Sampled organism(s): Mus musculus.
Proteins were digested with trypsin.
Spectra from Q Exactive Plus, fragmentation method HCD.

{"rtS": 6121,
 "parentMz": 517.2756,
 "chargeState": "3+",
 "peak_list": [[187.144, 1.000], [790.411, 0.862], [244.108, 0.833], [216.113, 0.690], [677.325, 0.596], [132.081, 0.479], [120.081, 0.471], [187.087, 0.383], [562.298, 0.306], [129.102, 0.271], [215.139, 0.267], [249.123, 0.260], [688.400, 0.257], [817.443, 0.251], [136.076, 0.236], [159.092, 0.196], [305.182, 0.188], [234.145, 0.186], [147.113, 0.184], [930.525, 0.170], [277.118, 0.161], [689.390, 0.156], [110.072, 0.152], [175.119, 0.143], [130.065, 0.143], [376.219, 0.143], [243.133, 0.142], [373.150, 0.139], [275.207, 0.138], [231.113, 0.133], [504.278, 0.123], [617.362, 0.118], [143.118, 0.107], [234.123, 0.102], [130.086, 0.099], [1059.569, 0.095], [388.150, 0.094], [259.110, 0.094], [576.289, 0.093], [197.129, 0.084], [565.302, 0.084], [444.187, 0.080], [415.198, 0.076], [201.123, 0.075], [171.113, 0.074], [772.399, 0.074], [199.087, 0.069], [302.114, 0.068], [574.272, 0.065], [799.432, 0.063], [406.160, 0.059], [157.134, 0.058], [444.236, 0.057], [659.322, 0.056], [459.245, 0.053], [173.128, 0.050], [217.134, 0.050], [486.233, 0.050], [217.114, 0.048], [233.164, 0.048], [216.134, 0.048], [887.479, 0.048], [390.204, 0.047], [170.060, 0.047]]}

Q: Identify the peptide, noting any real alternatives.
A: TLEFELEALNDKK
ID confidence: 0.99

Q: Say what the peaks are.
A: 147.113 y1; 275.207 y2; 504.278 y4; 617.362 y5; 688.400 y6; 817.443 y7; 930.525 y8; 1059.569 y9; 215.139 b2; 129.102 y1-H2O; 130.086 y1-NH3; 799.432 y7-H2O; 197.129 b2-H2O; 187.144 a2; 388.150 int(EFE-H2O); 390.204 int(LEF); 406.160 int(EFE); 120.081 immonium F
Further peaks fit a co-eluting peptide: GWIDWAASK (2+), giving 234.145 y2; 244.108 b2; 305.182 y3; 376.219 y4; 562.298 y5; 677.325 y6; 790.411 y7